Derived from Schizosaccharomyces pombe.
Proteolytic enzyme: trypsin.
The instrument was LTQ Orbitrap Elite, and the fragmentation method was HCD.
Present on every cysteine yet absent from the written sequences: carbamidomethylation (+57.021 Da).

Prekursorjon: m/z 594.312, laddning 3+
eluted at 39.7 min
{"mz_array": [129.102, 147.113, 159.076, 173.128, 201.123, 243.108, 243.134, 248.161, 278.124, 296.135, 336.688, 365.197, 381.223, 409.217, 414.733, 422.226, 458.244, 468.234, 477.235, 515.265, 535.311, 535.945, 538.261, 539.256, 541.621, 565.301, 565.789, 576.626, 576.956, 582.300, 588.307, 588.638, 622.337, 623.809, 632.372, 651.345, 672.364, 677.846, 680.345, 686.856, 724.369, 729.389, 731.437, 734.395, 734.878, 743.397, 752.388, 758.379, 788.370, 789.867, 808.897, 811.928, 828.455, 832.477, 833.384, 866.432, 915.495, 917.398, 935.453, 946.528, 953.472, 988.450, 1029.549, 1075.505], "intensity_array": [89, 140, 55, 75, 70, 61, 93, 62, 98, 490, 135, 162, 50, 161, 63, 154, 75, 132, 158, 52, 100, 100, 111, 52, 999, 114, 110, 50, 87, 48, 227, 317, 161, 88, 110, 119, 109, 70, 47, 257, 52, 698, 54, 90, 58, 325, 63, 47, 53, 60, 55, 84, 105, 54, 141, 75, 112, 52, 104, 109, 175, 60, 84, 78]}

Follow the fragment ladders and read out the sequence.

The precursor m/z of 594.312 at charge 3+ translates to a neutral mass of 1779.914 Da.

y series, C-terminal residue first, counted from water plus a proton (19.018):
y1 147.113: +128.095 = K
y2 248.161: +101.048 = T
y4 422.226: +174.065 = tentatively S + S
y5 535.311: +113.085 = L/I
y6 672.364: +137.053 = H
y7 729.389: +57.025 = G
y8 828.455: +99.066 = V
y9 915.495: +87.040 = S
y10 1029.549: +114.054 = N
Remainder from the last y ion to MH+: 751.37 = an unresolved gap

b series, read from the N-terminus, starting from a proton (1.007):
b2 159.076: +158.069 = perhaps A + S, or G + T (order unknown)
b3 296.135: +137.059 = H
b4 409.217: +113.082 = L/I
b5 538.261: +129.044 = E
b6 651.345: +113.084 = L/I
b7 752.388: +101.043 = T
b8 866.432: +114.044 = N
b9 953.472: +87.040 = S

Partial sequence: (158.069 Da)HLELTNSVGHL(174.065 Da)TK. Leu and Ile weigh the same, so both are written L.

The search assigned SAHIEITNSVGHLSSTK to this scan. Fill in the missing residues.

Gap 158.069 -> SA (158.069)
Gap 174.065 -> SS (174.064)
Total: 1779.912 Da calculated, 1779.914 Da from the precursor.

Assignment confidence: almost certain
Fragment matches: 147.113 = y1; 248.161 = y2; 422.226 = y4; 535.311 = y5; 672.364 = y6; 336.688 = y6 2+; 729.389 = y7; 365.197 = y7 2+; 828.455 = y8; 414.733 = y8 2+; 915.495 = y9; 458.244 = y9 2+; 1029.549 = y10; 515.265 = y10 2+; 565.789 = y11 2+; 622.337 = y12 2+; 686.856 = y13 2+; 743.397 = y14 2+; 811.928 = y15 2+; 541.621 = y15 3+; 565.301 = y16 3+; 159.076 = b2; 296.135 = b3; 409.217 = b4; 538.261 = b5; 651.345 = b6; 752.388 = b7; 866.432 = b8; 953.472 = b9; 477.235 = b9 2+; 623.809 = b12 2+; 680.345 = b13 2+; 129.102 = y1-H2O; 677.846 = y13-H2O 2+; 734.878 = y14-NH3 2+; 278.124 = b3-H2O; 734.395 = b7-H2O; 935.453 = b9-H2O; 468.234 = b9-H2O 2+; 758.379 = b15-H2O 2+; 808.897 = b16-H2O 2+; 381.223 = a4; 588.307 = prec-H2O 3+; 588.638 = prec-NH3 3+; 173.128 = internal LS-CO; 201.123 = internal LS; 243.134 = internal IE